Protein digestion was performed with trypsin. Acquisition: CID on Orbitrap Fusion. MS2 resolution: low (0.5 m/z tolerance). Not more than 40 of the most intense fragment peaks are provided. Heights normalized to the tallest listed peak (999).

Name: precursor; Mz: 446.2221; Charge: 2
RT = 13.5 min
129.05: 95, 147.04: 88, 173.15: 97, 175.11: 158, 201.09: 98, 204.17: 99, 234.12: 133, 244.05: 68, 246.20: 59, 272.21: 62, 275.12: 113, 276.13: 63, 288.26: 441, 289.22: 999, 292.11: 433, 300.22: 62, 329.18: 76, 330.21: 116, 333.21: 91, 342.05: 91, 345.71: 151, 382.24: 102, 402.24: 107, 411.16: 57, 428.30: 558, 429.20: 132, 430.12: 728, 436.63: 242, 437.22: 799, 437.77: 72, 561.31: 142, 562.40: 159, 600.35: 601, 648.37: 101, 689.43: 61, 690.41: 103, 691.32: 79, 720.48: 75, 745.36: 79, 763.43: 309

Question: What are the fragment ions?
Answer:
m/z 129.05: b2
m/z 147.04: y1
m/z 244.05: b3
m/z 333.21: y3
m/z 382.24: y7^2+
m/z 437.22: precursor-H2O^2+
m/z 648.37: y6
m/z 763.43: y7

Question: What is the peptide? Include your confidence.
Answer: GADTTIGEK
Conf.: highly likely, 95%

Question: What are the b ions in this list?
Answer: b2 and b3.

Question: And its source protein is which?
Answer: Ankyrin repeat domain-containing protein (AB1Y20_021167, A0AB34JKT0), residues 75 to 83.